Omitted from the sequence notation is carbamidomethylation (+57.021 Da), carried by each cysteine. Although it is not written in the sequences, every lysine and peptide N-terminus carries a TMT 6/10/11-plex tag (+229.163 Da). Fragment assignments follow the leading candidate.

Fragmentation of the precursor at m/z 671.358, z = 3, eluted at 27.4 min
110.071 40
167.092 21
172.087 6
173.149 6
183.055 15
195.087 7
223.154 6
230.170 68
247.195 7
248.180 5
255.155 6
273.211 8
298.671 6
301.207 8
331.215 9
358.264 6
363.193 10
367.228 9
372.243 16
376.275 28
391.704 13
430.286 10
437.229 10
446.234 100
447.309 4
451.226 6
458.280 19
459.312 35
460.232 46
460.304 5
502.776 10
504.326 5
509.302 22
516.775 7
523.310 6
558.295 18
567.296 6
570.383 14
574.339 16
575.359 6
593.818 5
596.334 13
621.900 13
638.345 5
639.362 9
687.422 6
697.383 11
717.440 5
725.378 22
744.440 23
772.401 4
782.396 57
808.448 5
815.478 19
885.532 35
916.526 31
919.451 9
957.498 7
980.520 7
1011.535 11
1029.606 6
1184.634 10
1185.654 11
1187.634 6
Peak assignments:
  110.071 H immonium
  230.170 cleaved tag
  255.155 b3 2+
  273.211 a1
  298.671 b4 2+
  301.207 b1
  358.264 y1-H2O
  363.193 b5 2+
  372.243 b2
  376.275 y1
  391.704 b6 2+
  451.226 b7-H2O 2+
  459.312 y2-CH4SO
  460.232 b7 2+
  509.302 b3
  516.775 b8 2+
  523.310 y2
  558.295 b9-H2O 2+
  567.296 b9 2+
  574.339 y3-CH4SO
  593.818 b10-H2O 2+
  596.334 b4
  687.422 y4-CH4SO
  697.383 a5
  725.378 b5
  744.440 y5-CH4SO
  782.396 b6
  808.448 y5
  815.478 y6-CH4SO
  916.526 y7-CH4SO
  919.451 b7
  980.520 y7
  1029.606 y8-CH4SO
Best candidate: AAHSEGHITAGLDM[Oxidation]K (confident)
Matched intensity: 60%
Protein: T-complex protein 1 subunit beta (Cct2, P80314)
Residues: 467-481

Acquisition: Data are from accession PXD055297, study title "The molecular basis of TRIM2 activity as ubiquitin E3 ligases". Species listed for the study: Homo sapiens and Mus musculus. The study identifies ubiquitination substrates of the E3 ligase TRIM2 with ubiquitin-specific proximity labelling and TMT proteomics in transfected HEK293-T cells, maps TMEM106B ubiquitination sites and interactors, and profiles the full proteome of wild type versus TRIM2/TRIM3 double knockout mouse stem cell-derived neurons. Sample conditions: method: TMT isobaric labelling, high pH reversed-phase fractionation, nanoLC-MS/MS DDA; fraction: fraction 11. The protease here was trypsin. Fragmentation | HCD.